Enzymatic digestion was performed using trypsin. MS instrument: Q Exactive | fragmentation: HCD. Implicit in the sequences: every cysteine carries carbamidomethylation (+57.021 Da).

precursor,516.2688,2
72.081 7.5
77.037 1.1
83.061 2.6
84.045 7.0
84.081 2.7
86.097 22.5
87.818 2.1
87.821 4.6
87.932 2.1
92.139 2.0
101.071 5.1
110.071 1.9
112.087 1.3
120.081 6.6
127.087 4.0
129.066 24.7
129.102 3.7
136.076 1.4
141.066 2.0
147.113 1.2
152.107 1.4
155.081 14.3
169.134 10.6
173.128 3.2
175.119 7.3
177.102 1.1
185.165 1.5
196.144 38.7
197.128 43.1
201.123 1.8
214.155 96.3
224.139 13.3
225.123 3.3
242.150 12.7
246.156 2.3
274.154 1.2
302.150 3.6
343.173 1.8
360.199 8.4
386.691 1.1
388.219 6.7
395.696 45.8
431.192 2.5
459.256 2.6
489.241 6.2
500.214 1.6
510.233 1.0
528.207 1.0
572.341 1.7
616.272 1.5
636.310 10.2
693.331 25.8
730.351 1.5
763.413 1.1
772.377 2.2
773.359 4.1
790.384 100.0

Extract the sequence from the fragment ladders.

Converting the precursor at m/z 516.2688 (2+) to neutral mass gives 1030.523 Da.

y ladder, read from the C-terminal end, beginning with water plus a proton (19.018):
y1 175.119: +156.101 = R
y2 246.156: +71.037 = A
y3 360.199: +114.043 = N
y4 489.241: +129.042 = E
y5 636.310: +147.069 = F
y6 693.331: +57.021 = G
y7 790.384: +97.053 = P
Delta mass, final y ion to intact peptide (MH+): 241.15 = a gap, perhaps L/I + Q

What the steps support is [241.15]PGFENAR; they leave the rest open.

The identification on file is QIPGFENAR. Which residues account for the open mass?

- QI: calculated 241.143, observed 241.15
The peptide's calculated mass is 1030.520 Da.

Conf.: 0.99
Matched peaks: 175.119: y(1) | 246.156: y(2) | 360.199: y(3) | 489.241: y(4) | 636.310: y(5) | 693.331: y(6) | 790.384: y(7) | 395.696: y(7)(2+) | 242.150: b(2) | 343.173: y(3)-NH3 | 772.377: y(7)-H2O | 773.359: y(7)-NH3 | 386.691: y(7)-H2O(2+) | 224.139: b(2)-H2O | 225.123: b(2)-NH3 | 101.071: a(1) | 214.155: a(2) | 127.087: internal-PG-CO | 155.081: internal-PG | 302.150: internal-PGF | 431.192: internal-PGFE | 616.272: internal-PGFENA | 84.045: Imm-E-H2O | 86.097: Imm-L/I | 112.087: Imm-R-NH3 | 120.081: Imm-F
Likely interfering peptide: KVHPDVSLVIAPGSK/3 at m/z 516.31, with 147.113: y(1) | 388.219: y(4) | 459.256: y(5) | 572.341: y(6) | 763.413: b(7)